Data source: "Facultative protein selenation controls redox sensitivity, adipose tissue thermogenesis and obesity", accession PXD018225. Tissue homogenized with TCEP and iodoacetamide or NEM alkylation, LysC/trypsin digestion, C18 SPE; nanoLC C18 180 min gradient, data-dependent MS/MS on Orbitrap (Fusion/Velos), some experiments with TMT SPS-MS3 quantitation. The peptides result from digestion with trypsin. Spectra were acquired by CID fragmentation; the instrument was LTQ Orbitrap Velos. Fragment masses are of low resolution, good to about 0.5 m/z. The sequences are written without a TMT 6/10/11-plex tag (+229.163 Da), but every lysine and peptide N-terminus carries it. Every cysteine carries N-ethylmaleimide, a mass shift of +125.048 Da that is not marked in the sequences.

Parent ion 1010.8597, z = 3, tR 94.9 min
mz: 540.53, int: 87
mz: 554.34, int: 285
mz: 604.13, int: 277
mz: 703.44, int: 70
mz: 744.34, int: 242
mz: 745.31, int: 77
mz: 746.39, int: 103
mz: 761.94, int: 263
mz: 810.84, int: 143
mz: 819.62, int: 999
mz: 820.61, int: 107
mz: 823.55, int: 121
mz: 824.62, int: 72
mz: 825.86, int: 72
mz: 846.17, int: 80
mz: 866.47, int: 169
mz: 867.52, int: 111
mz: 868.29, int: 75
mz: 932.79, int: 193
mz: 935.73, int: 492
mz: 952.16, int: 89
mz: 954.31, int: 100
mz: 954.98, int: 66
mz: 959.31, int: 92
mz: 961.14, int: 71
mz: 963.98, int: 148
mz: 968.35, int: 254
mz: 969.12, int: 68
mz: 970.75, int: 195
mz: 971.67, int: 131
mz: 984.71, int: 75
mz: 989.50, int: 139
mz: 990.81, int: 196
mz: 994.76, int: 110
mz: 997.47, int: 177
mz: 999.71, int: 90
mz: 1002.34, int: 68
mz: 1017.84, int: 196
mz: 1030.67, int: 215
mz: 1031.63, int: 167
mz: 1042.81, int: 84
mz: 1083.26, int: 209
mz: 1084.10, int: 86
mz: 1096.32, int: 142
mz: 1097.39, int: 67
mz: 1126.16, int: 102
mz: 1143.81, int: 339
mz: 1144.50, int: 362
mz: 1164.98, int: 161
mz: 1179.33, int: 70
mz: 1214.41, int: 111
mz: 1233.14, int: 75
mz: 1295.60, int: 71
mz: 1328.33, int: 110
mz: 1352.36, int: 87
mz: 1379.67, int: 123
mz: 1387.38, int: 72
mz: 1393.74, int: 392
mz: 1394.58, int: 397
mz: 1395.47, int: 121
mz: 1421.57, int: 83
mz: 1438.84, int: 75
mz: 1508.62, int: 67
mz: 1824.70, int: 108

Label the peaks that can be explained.
* 703.44 = y3
* 866.47 = y4
* 997.47 = y5
* 1393.74 = y9
* 1508.62 = y10
* 1824.70 = y13
* 823.55 = b6
* 970.75 = b7
* 554.34 = b8^2+
* 761.94 = b12^2+
* 819.62 = b13^2+
* 932.79 = b15^2+
* 968.35 = b16^2+
* 1017.84 = b17^2+
* 1083.26 = b18^2+
* 1164.98 = b19^2+
* 1214.41 = b20^2+
* 1328.33 = b21^2+
* 604.13 = y2 or b9^2+
* 1096.32 = y6 or y16-NH3^2+
* 824.62 = b6 isotope
* 867.52 = y4 isotope
* 971.67 = b7 isotope
* 1394.58 = y9 isotope

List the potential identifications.
VVNAPIFHVNSDDPEAVMYVCK - 0.99

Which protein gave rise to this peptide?
2-oxoglutarate dehydrogenase complex component E1 (Ogdh, Q60597), residues 467 to 488.

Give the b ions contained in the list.
b6, b7, b8, b12, b13, b15, b16, b17, b18, b19, b20 and b21.

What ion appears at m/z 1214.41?
m/z 1214.41 is identified as b20^2+, representing the first 20 residues (VVNAPIFHVNSDDPEAVMYV), charge 2+.

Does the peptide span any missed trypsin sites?
The peptide contains none.